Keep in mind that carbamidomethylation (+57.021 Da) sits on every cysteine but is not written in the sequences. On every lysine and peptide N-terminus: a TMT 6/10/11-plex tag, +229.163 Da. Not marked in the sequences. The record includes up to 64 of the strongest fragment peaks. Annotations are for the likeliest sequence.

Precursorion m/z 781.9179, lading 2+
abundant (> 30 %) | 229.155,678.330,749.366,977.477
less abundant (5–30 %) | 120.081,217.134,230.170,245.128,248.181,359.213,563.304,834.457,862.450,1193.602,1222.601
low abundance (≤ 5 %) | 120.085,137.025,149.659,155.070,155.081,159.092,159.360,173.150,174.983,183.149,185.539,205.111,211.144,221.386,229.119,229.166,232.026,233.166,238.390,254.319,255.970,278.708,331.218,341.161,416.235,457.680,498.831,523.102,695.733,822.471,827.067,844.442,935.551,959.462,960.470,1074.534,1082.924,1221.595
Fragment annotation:
  229.155 y2 +PI
  359.213 b1 +E
  416.235 b2 +G
  563.304 b3 +F
  678.330 b4 +D
  749.366 b5 +A
  862.450 b6 +L
  977.477 b7 +D
  1074.534 b8 +P
  1221.595 b9 +F
  211.144 y2-H2O
  844.442 b6-H2O
  959.462 b7-H2O
  331.218 a1
  834.457 a6
  1193.602 a9
  217.134 internal-PF-CO
  229.119 internal-LD
  245.128 internal-PF
  120.081 imm(F)
  230.170 cleaved tag
  960.470 b7-H2O M+1
Putative IDs: {"EGFDALDPFIPI": "99%"}
Chemical formula: C72[13C]4H112N13[15N]O21; Calculated mass: 1561.8231 Da; Mass error: -1.2 ppm; Explained intensity: 86%; Bonds covered: 10 of 11; Protein match: Small ribosomal subunit protein mS29 (DAP3, P51398); Residues: 332-343; Species: Homo sapiens; Neutral mass: 1561.821 Da

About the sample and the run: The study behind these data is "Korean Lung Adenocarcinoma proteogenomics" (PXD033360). Organism(s): Homo sapiens. Recorded for this sample: material: lung tissue; clinical group: never-smoker lung adenocarcinoma without EGFR or ALK alteration; extract: tryptic peptides, high-pH reversed-phase fraction, global proteome; fraction: 9. The protease used was trypsin. MS2 spectra: HCD, acquired on Q Exactive.